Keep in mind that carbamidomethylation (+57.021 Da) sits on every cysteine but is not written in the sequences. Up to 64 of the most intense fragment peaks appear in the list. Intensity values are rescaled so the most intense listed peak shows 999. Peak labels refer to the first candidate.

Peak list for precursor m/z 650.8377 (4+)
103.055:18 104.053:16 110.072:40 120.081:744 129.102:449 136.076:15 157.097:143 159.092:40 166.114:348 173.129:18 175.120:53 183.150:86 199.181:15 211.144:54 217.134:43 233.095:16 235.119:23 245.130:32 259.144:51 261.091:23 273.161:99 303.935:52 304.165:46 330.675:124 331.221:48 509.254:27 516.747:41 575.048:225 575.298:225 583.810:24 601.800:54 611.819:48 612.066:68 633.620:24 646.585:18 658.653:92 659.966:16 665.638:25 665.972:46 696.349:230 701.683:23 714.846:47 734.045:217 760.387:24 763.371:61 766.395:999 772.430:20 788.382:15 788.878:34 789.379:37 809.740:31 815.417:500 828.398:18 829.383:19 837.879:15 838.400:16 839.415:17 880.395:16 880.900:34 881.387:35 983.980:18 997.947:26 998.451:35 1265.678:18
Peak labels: Imm-F at 120.081; a2 at 129.102; Imm-Y at 136.076; b2 at 157.097; Imm-W at 159.092; y2++ at 166.114; y1 at 175.120; int PL-CO at 183.150; int PL at 211.144; int FP-CO at 217.134; int FP at 245.130; y4++ at 273.161; b3 at 304.165; y5++ at 330.675; y2 at 331.221; y13+++ at 509.254; y8++ at 516.747; y19++++ at 575.048; y19++++ isotope at 575.298; y10++ at 601.800; y20++++ at 611.819; y20++++ isotope at 612.066; parent-NH3++++ at 646.585; y16+++ at 658.653; y17+++ at 696.349; y12++ at 714.846; y18+++ at 734.045; y13++ at 763.371; y19+++ at 766.395; y20+++ at 815.417; y7-H2O at 828.398; y7-NH3 at 829.383
Best hit: GVFPLLYREPPEAVWADDVDRR
Posterior probability: 99%
Modifications: none; Calculated mass: 2599.3183 Da; Mass error: +1.3 ppm; Share of listed intensity explained: 86%; Backbone bonds with an ion: 13 of 21; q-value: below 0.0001; Protein match: Pyruvate kinase PKLR (Pklr, P53657); Protein positions: 511-532; Observed mass: 2599.322 Da

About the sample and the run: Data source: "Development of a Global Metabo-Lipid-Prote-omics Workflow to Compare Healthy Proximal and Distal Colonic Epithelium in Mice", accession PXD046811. The analysed material came from Mus musculus. Recorded for this sample: genotype: wild type; health: healthy. Proteins were cut into peptides with trypsin. Note that the data were acquired on Q Exactive HF-X with HCD fragmentation.